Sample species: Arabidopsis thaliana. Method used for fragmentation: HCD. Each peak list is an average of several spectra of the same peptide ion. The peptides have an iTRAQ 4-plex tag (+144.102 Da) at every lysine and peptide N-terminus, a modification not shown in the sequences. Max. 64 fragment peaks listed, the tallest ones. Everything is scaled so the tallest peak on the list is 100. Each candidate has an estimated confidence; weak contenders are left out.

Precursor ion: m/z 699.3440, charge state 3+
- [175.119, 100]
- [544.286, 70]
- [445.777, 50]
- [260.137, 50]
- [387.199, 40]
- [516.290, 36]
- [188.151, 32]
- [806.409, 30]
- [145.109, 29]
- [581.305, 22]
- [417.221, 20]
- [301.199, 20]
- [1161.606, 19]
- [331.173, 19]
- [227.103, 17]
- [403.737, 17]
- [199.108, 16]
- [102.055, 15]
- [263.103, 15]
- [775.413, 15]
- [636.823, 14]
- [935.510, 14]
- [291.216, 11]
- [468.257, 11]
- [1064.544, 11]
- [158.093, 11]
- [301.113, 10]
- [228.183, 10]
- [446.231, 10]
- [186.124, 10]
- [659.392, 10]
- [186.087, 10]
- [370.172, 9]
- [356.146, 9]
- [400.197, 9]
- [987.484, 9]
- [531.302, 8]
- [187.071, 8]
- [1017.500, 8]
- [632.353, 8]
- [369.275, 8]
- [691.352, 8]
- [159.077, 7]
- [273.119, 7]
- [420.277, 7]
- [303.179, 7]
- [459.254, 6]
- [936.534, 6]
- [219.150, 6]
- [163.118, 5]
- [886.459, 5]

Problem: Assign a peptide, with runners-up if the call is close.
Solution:
1. DANVFDEPEEFKPDR: 0.99

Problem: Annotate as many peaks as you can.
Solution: 175.119 = y1 | 544.286 = b4 | 260.137 = b1 | 387.199 = y3 | 516.290 = a4 | 145.109 = intact tag | 581.305 = y8^2+ | 417.221 = a3 | 1161.606 = y8 | 331.173 = b2 | 227.103 = EP internal | 403.737 = y5^2+ | 199.108 = EP-CO internal | 102.055 = Imm-E | 263.103 = FD internal | 775.413 = PEEFK internal | 636.823 = y9-H2O^2+ | 935.510 = y6 | 468.257 = y6^2+ | 1064.544 = y7 | 158.093 = y1-NH3 | 659.392 = y4 | 186.087 = AN internal | 370.172 = y3-NH3 | 356.146 = EPE internal | 632.353 = FKPD internal | 691.352 = b5 | 273.119 = y2-NH3 | 420.277 = FK internal | 303.179 = a2 | 459.254 = y6-H2O^2+

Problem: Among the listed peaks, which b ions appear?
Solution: b1, b2, b4 and b5.

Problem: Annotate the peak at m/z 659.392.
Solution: m/z 659.392: y4, the last 4 residues (KPDR), charge 1+.